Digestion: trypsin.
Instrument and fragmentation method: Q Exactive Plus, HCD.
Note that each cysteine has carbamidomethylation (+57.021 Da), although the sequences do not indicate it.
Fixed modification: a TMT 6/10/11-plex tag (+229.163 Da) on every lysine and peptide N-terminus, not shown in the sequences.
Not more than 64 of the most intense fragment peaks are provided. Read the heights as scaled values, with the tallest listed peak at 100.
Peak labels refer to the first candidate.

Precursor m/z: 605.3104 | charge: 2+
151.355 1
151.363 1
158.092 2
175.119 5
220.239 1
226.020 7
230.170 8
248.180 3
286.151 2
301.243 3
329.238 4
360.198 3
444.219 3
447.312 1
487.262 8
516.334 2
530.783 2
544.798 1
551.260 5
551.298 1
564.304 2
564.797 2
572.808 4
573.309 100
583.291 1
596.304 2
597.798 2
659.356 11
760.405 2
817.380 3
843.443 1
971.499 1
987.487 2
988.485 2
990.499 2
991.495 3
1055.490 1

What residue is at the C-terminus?
Arginine [R].

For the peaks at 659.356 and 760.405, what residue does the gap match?
The distance between the peaks is 101.049, which fits the residue mass of threonine (T), 101.048.

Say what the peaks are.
[(175.119, "y1 +R"), (551.260, "y4 +TM[+15.9949]Q"), (329.238, "b1 +V"), (659.356, "b4 +TND"), (760.405, "b5 +T"), (158.092, "y1-NH3"), (286.151, "y2-NH3"), (487.262, "y4-CH4SO"), (817.380, "y7-CH4SO"), (843.443, "b6-CH4SO"), (971.499, "b7-CH4SO"), (301.243, "a1"), (516.334, "a3"), (573.309, "precursor-CH4SO 2+"), (596.304, "precursor-H2O 2+"), (230.170, "intact tag")]

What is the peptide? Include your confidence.
* VTNDTM[+15.9949]QR | 0.99

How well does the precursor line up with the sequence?
Since the calculated m/z is 605.3084, the error works out to +3.3 ppm.

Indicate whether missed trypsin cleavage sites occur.
There are none.